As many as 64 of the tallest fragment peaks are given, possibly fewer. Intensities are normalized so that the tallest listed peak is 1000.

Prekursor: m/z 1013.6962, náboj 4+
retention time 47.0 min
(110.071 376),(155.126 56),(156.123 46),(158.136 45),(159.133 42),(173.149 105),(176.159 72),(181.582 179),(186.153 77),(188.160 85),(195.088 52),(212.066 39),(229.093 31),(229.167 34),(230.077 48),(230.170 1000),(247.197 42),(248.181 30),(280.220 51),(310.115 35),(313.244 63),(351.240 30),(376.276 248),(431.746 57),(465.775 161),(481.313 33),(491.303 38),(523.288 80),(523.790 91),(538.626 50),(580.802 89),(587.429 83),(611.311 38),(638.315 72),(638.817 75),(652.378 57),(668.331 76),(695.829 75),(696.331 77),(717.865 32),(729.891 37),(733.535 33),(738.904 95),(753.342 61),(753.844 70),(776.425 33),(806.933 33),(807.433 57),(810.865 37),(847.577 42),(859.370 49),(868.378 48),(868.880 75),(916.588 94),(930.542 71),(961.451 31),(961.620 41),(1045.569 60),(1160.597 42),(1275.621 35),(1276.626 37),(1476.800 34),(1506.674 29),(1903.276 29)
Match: [+229.1629]-K[+229.1629]NNDDDDDDNDES[+79.9663]ES[+79.9663]IHGDNNNNNK[+229.1629]K[+229.1629]
Probability correct: 0.99
Other contenders: none in contention
Modifications: a TMT 6/10/11-plex tag on the N-terminus, a TMT 6/10/11-plex tag on K1, phosphorylation on S13, phosphorylation on S15, a TMT 6/10/11-plex tag on K25 and a TMT 6/10/11-plex tag on K26 | Chemical formula: C144[13C]16H253N43[15N]4O71P2 | Theoretical neutral mass: 4050.7525 Da | Mass error: +0.8 ppm | Intensity explained: 63% | Bonds covered: 14 of 25 | Order taken from the database: N3-D4, N10-I16, H17-D19
Annotated peaks:
110.07 immonium H
230.17 intact tag
310.12 internal HGD
351.24 b(2)++
376.28 y(1)
465.78 b(4)++
481.31 y(4)++
523.29 b(5)++
523.79 b(5)++ isotope
580.80 b(6)++
587.43 b(1)
638.32 b(7)++
638.82 b(7)++ isotope
652.38 y(7)++
695.83 b(8)++
696.33 b(8)++ isotope
729.89 y(9)-NH3++
733.54 y(2)
753.34 b(9)++
753.84 b(9)++ isotope
806.93 y(10)++
807.43 y(10)++ isotope
847.58 y(3)
859.37 b(11)-NH3++
930.54 b(4)
961.62 y(4)
1045.57 b(5)
1160.60 b(6)
1275.62 b(7)
1276.63 b(7) isotope

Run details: The sample comes from Plasmodium falciparum 3D7. The digesting enzyme was trypsin. Fragmentation: HCD; instrument: Orbitrap Eclipse.